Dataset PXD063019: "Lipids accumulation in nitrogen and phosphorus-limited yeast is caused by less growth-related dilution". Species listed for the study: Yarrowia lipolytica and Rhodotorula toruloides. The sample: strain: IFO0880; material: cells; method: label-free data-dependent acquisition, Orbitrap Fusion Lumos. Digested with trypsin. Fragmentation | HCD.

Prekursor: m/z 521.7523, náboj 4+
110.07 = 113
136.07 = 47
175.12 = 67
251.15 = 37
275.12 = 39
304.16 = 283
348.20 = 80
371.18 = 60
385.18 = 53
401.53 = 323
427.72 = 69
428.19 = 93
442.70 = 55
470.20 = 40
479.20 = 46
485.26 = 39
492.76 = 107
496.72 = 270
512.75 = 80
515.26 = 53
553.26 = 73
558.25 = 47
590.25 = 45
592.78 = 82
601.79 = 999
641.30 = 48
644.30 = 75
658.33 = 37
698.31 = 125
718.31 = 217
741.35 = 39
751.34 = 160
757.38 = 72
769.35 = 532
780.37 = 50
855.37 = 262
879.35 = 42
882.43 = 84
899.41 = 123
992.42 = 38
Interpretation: GSSHTIDALPLHHGANGDER
Estimated probability: 0.99
PTMs: none | Monoisotopic mass: 2082.9831 Da | Precursor mass error: -1.5 ppm | Intensity explained: 81% | Backbone bonds with an ion: 11 of 19 | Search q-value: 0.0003 | Observed mass: 2082.980 Da
Peaks accounted for:
- 110.07: imm H
- 175.12: y1
- 251.15: LH internal
- 275.12: HH internal
- 304.16: y2
- 348.20: PLH internal
- 385.18: b8^2
- 401.53: y11^3
- 428.19: y8^2
- 470.20: b5
- 485.26: PLHH internal
- 496.72: y9^2
- 553.26: y10^2
- 590.25: y5
- 592.78: y11-H2O^2
- 601.79: y11^2
- 658.33: y12^2
- 698.31: b7
- 718.31: y7
- 741.35: a8
- 751.34: b8-H2O
- 769.35: b8
- 855.37: y8
- 882.43: b9
- 992.42: y9